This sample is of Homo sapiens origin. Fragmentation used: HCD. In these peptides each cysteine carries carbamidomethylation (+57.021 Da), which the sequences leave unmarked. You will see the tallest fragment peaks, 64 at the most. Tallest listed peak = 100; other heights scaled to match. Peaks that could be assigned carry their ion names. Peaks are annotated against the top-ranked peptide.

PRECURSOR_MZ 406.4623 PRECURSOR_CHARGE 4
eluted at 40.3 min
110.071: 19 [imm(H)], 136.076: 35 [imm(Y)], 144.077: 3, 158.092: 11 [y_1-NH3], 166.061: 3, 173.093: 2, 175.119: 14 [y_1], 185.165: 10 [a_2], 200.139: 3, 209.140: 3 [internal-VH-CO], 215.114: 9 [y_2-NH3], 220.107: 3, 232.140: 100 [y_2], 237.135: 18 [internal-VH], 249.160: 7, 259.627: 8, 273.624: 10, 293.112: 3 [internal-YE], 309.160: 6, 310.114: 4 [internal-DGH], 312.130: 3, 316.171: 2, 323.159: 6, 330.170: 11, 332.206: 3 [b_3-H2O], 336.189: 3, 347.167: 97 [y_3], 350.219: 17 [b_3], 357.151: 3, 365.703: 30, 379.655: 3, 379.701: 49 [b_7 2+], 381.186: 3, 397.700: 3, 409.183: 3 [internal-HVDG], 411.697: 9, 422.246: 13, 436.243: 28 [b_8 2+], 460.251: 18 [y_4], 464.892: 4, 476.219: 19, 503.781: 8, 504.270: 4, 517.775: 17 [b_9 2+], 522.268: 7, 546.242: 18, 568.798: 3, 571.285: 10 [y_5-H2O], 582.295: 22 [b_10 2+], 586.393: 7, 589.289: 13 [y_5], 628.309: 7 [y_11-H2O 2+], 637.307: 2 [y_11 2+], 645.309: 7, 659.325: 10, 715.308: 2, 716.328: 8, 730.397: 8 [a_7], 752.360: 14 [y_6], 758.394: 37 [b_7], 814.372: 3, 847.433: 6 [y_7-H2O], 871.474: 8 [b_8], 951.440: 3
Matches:
- LVHVDGHLYELDGR 0.99
PTMs: none; Share of listed intensity explained: 71%; Backbone bonds with an ion: 8 of 13; Protein match: Ubiquitin carboxyl-terminal hydrolase isozyme L3 (UCHL3, P15374); Position in protein: 173-186; Observed mass: 1621.820 Da